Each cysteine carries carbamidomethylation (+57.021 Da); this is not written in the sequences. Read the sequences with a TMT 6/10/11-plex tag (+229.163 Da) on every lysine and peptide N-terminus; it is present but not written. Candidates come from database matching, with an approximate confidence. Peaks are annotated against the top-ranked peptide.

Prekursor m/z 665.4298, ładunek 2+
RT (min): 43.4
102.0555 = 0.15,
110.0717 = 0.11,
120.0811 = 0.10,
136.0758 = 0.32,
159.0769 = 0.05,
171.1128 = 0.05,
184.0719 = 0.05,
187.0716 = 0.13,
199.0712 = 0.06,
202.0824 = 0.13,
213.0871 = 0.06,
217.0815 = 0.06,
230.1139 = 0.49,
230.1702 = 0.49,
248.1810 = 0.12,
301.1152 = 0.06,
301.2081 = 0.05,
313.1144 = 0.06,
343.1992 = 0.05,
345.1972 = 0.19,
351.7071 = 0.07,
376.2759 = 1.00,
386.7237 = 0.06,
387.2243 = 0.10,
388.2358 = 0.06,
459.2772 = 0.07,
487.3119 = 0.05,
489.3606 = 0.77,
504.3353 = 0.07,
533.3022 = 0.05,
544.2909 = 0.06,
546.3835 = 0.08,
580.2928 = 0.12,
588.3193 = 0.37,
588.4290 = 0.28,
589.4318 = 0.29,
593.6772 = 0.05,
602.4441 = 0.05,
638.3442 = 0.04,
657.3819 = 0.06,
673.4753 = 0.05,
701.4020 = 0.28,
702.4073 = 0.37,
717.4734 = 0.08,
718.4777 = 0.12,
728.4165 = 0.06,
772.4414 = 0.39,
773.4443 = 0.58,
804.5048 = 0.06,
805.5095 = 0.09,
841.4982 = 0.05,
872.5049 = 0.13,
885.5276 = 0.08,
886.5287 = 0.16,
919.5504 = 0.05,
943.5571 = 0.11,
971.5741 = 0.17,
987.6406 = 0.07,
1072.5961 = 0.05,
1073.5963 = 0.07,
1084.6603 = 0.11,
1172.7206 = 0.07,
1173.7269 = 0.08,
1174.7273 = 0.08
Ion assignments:
| m/z | ion |
|---|---|
| 376.2759 | y1 +K |
| 489.3606 | y2 +L |
| 602.4441 | y3 +L |
| 673.4753 | y4 +A |
| 345.1972 | b1 +D |
| 544.2909 | b3 +QA |
| 657.3819 | b4 +I |
| 728.4165 | b5 +A |
| 841.4982 | b6 +L |
| 230.1702 | whole tag |
Candidate peptides:
1) DQAIALLK (99%)
Formula: C55[13C]8H110N12[15N]2O16 | Calculated mass: 1328.8433 Da | Error: +1.3 ppm | Explained intensity: 28% | Bonds covered: 6 of 7 | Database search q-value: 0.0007 | From protein: Tensin 2 (Tns2, A0A8I6AQ81) | Position in protein: 1193-1200 | Stretches of unproven order: Q2-A3

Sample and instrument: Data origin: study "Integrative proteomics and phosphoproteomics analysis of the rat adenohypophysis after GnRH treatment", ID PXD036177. Species sampled: Rattus norvegicus. Sample details: material: adenohypophysis; multiplexed conditions: negative control and GnRH (gonadorelin) treated. The proteins were cleaved with trypsin. Fragmentation by HCD; spectra measured on Q Exactive HF.